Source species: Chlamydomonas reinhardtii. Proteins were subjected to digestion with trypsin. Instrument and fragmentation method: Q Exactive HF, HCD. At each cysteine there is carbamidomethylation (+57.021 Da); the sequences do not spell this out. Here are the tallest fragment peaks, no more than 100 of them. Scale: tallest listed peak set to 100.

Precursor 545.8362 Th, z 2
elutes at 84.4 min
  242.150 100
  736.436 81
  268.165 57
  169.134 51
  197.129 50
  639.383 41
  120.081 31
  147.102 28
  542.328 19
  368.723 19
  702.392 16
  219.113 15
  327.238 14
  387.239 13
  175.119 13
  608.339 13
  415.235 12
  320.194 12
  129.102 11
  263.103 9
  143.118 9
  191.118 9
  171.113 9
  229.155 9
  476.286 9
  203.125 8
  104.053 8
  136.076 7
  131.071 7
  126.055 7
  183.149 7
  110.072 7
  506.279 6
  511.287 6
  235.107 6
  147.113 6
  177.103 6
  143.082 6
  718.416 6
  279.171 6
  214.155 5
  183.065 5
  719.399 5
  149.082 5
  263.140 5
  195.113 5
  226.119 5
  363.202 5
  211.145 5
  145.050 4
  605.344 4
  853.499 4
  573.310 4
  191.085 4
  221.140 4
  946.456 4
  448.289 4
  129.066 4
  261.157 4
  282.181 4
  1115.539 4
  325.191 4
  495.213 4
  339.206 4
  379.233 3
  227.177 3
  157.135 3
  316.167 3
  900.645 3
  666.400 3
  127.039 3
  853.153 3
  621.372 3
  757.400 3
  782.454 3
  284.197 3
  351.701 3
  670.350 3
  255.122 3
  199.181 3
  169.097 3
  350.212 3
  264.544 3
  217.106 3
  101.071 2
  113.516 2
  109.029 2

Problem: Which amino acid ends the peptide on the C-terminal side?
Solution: Residue: lysine (K).

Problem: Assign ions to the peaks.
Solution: 147.113 (y(1)); 261.157 (y(2)); 542.328 (y(5)); 639.383 (y(6)); 320.194 (y(6)^2); 736.436 (y(7)); 368.723 (y(7)^2); 129.066 (b(2)); 242.150 (b(3)); 129.102 (y(1)-H2O); 101.071 (a(2)); 214.155 (a(3)); 282.181 (int PAL); 284.197 (int GLL); 363.202 (int PPPA); 379.233 (int PPAL); 476.286 (int PPPAL)

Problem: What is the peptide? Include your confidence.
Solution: AGLLPPPALNK
Assignment confidence: 0.99
Other contenders: none found

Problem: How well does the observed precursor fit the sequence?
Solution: Calculated m/z: 545.8346; error: +2.9 ppm.